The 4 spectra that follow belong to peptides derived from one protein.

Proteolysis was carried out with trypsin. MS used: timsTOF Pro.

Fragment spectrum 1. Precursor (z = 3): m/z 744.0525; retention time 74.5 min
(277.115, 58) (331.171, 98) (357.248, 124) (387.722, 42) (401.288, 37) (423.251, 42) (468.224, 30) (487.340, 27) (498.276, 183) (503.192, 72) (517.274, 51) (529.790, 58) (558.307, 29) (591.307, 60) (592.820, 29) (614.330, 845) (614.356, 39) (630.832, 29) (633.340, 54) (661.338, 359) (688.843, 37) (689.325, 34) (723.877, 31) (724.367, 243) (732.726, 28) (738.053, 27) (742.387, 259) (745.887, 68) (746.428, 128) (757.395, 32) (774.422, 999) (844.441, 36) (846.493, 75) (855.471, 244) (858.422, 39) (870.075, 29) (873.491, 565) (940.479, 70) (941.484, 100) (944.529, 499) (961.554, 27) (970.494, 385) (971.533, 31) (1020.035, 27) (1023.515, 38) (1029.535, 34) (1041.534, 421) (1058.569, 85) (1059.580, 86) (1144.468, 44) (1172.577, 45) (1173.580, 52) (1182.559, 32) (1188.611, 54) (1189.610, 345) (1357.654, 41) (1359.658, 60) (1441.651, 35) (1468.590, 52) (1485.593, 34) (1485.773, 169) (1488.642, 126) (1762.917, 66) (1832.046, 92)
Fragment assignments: 331.17 -> b(5)++ | 357.25 -> y(3)+ | 468.22 -> int. PC(+57.02)PL | 498.28 -> b(4)+ | 517.27 -> y(4)+ | 529.79 -> b(9)++ | 614.33 -> y(5)+ | 630.83 -> b(11)++ | 633.34 -> a(5)+ | 661.34 -> b(5)+ | 738.05 -> p-H2O+++ | 742.39 -> y(6)+ | 746.43 -> a(6)+ | 757.40 -> b(6)-NH3+ | 774.42 -> b(6)+ | 855.47 -> y(7)+ | 858.42 -> y(15)-NH3++ | 873.49 -> b(7)+ | 944.53 -> b(8)+ | 970.49 -> y(8)+ | 1023.52 -> y(9)-H2O+ | 1041.53 -> y(9)+ | 1058.57 -> b(9)+ | 1059.58 -> b(9)+ isotope | 1172.58 -> y(10)+ | 1173.58 -> y(10)+ isotope | 1189.61 -> b(10)+ | 1357.65 -> y(12)+
Match: RNNLYLVANMADLQPC(+57.02)PLK
Posterior probability: 99%

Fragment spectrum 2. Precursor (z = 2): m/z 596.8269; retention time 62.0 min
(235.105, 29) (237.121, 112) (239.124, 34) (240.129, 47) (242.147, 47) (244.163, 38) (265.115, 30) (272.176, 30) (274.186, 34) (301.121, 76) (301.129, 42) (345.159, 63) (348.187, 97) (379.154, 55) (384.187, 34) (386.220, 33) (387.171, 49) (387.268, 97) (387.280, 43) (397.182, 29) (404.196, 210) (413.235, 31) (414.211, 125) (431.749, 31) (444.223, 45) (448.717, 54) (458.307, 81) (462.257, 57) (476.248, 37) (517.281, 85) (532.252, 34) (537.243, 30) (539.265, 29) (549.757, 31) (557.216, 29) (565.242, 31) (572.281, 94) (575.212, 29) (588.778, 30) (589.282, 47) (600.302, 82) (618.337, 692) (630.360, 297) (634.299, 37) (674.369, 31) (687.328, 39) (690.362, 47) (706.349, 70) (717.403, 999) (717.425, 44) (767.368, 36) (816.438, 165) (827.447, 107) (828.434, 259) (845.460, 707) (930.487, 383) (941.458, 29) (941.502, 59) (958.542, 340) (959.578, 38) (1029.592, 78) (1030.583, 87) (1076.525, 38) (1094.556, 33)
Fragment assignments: 235.11 -> b(2)+ | 242.15 -> int. LQ | 274.19 -> y(2)+ | 345.16 -> int. C(+57.02)AL | 348.19 -> b(3)+ | 387.27 -> y(3)+ | 444.22 -> int. VC(+57.02)AL | 458.31 -> y(4)+ | 476.25 -> b(4)+ | 618.34 -> y(5)+ | 717.40 -> y(6)+ | 828.43 -> y(7)-NH3+ | 845.46 -> y(7)+ | 958.54 -> y(8)+ | 1029.59 -> y(9)+
Match: YALQVC(+57.02)ALVR
Posterior probability: 99%
Apparently also in the isolation window: TYNWLLC(+57.02)PK/2 at m/z 597.80, with 244.16 -> y(2)+ | 265.12 -> b(2)+ | 404.20 -> y(3)+ | 517.28 -> y(4)+ | 630.36 -> y(5)+ | 816.44 -> y(6)+ | 930.49 -> y(7)+

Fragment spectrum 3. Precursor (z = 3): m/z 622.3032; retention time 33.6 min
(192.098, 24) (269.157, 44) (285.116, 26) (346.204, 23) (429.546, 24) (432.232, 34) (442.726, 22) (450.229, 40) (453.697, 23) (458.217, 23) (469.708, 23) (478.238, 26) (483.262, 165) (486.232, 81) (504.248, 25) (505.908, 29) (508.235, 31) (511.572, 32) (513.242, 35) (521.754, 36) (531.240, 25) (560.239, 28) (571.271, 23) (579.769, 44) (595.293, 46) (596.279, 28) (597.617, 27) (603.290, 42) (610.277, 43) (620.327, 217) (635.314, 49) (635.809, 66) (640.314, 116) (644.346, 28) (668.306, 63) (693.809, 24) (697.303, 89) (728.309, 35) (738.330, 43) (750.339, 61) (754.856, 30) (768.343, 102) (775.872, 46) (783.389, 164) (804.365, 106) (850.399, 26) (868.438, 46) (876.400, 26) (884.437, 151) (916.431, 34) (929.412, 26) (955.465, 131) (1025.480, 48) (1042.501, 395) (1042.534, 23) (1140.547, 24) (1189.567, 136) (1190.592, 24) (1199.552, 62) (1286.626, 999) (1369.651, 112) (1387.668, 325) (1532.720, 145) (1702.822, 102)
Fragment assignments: 346.20 -> y(3)+ | 442.73 -> y(7)++ | 478.24 -> b(5)+ | 483.26 -> y(4)+ | 504.25 -> int. PFSAT | 513.24 -> y(9)-NH3++ | 521.75 -> y(9)++ | 595.29 -> y(10)++ | 603.29 -> y(5)-NH3+ | 620.33 -> y(5)+ | 635.31 -> y(11)-NH3++ | 775.87 -> y(13)++ | 783.39 -> y(6)+ | 884.44 -> y(7)+ | 955.47 -> y(8)+ | 1025.48 -> y(9)-NH3+ | 1042.50 -> y(9)+ | 1189.57 -> y(10)+ | 1286.63 -> y(11)+ | 1369.65 -> y(12)-H2O+ | 1387.67 -> y(12)+ | 1532.72 -> y(13)-H2O+ | 1702.82 -> y(15)-H2O+
Match: GSGIYTPFSATYHHAQK
Posterior probability: 99%

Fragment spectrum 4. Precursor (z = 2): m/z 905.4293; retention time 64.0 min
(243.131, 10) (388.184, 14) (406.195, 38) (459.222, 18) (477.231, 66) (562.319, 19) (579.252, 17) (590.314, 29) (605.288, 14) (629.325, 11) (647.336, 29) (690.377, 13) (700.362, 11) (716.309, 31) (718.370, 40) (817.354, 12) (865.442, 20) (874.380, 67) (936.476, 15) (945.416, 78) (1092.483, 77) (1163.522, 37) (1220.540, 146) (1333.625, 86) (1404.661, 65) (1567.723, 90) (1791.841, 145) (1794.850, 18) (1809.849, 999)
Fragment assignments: 243.13 -> b(2)+ | 388.18 -> b(3)-H2O+ | 406.20 -> b(3)+ | 459.22 -> b(4)-H2O+ | 477.23 -> b(4)+ | 562.32 -> a(5)+ | 579.25 -> y(5)+ | 590.31 -> b(5)+ | 629.33 -> b(6)-H2O+ | 647.34 -> b(6)+ | 690.38 -> a(7)+ | 700.36 -> b(7)-H2O+ | 716.31 -> y(6)+ | 718.37 -> b(7)+ | 817.35 -> y(7)+ | 865.44 -> b(8)+ | 874.38 -> y(8)+ | 936.48 -> b(9)+ | 945.42 -> y(9)+ | 1092.48 -> y(10)+ | 1163.52 -> y(11)+ | 1220.54 -> y(12)+ | 1333.63 -> y(13)+ | 1404.66 -> y(14)+ | 1567.72 -> y(15)+ | 1809.85 -> p+
Match: ELYALGAFAGTHTMDGR
Posterior probability: 99%

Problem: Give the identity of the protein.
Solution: Biotinidase (LOC116066871, A0A8C9ZR97, Sander lucioperca).

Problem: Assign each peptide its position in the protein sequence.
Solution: RNNLYLVANMADLQPCPLK (134-152), GSGIYTPFSATYHHAQK (282-298), ELYALGAFAGTHTMDGR (413-429), YALQVCALVR (430-439).

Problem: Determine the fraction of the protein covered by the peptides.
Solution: 63 of 523 residues, which is 12%.